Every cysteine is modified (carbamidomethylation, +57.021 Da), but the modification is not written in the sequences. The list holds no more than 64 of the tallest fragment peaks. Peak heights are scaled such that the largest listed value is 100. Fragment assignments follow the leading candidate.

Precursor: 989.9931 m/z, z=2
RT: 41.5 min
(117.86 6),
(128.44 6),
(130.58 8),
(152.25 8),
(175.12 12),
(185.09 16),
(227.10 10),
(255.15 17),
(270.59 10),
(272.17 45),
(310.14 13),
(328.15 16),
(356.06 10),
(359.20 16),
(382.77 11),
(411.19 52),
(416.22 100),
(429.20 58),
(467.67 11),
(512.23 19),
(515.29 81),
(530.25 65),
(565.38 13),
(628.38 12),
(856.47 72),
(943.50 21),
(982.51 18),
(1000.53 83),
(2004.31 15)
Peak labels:
175.12  y1
272.17  y2
359.20  y3
416.22  y4
515.29  y5
628.38  y6
856.47  y8
943.50  y9
1000.53  y10
255.15  y2-NH3
982.51  y10-H2O
227.10  b2-H2O
328.15  b3-H2O
429.20  b4-H2O
530.25  b5-H2O
185.09  internal-SP
Call: [+42.0106]-TTTTTSSSGLGSPMIVGSPR [90%]
Modifications: acetylation on the N-terminus
Theoretical neutral mass: 1977.9677 Da
Error: +2.0 ppm
Bond coverage: 9 of 19
From protein: Myeloid-associated differentiation marker (MYADM, Q96S97)
Organism: Homo sapiens

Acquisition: The sample material stems from Homo sapiens. Tandem mass spectra were obtained by HCD.